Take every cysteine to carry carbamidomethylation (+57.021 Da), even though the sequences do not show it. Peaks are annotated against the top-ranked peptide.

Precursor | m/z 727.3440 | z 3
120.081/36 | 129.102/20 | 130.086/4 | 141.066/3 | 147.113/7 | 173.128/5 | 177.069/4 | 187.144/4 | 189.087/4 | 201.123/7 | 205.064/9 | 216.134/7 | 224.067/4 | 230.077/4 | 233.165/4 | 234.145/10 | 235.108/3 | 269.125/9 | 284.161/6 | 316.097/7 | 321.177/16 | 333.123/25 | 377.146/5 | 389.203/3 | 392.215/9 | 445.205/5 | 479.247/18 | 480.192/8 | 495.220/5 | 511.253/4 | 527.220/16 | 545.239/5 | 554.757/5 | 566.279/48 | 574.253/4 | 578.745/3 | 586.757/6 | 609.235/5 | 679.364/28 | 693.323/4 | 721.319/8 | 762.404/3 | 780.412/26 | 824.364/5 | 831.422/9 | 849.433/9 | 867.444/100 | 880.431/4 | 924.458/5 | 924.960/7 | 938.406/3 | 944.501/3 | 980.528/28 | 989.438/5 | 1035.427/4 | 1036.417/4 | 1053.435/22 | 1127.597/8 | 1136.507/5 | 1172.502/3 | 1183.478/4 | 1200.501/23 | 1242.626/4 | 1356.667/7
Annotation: y1 +K at 147.113, y2 +S at 234.145, y3 +S at 321.177, y4 +A at 392.215, y5 +S at 479.247, y6 +S at 566.279, y7 +L at 679.364, y8 +T at 780.412, y9 +S at 867.444, y10 +I at 980.528, y11 +F at 1127.597, y12 +D at 1242.626, y13 +N at 1356.667, y17(2+) at 924.458, b2 +M[Oxidation]G at 205.064, b3 +Q at 333.123, b4 +F at 480.192, b5 +E at 609.235, b7 +SK at 824.364, b8 +N at 938.406, b9 +D at 1053.435, b9(2+) at 527.220, b10 +F at 1200.501, y1-H2O at 129.102, y1-NH3 at 130.086, y2-H2O at 216.134, y8-H2O at 762.404, y9-H2O at 849.433, b2-CH4SO at 141.066, b3-CH4SO at 269.125, b3-NH3 at 316.097, b5-CH4SO at 545.239, b9-CH4SO at 989.438, b9-H2O at 1035.427, b10-CH4SO at 1136.507, b10-NH3 at 1183.478, a2 at 177.069, a10 at 1172.502, internal IS-CO at 173.128, internal ST at 189.087, internal IS at 201.123, internal ND at 230.077, internal NDF at 377.146, internal STLS at 389.203, internal SKND at 445.205, immonium F at 120.081, y17(2+) iso1 at 924.960, b9-H2O iso1 at 1036.417
Match: M[Oxidation]GQFESKNDFISTLSSASSK [0.99]
Modified residues: oxidation on M1
Calculated mass: 2179.0103 Da
Precursor error: -0.1 ppm
Intensity explained: 89%
Cleavages seen: 17 of 19
Residues whose order the peaks leave open: M1-G2, S6-K7

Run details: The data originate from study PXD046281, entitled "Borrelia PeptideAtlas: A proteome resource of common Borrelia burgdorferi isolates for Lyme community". The sample was sourced from Borreliella burgdorferi. The sample: run type: fraction series; strain: B31-5A4; extract: total proteome, high pH reversed-phase fractionation; fraction: fraction 7.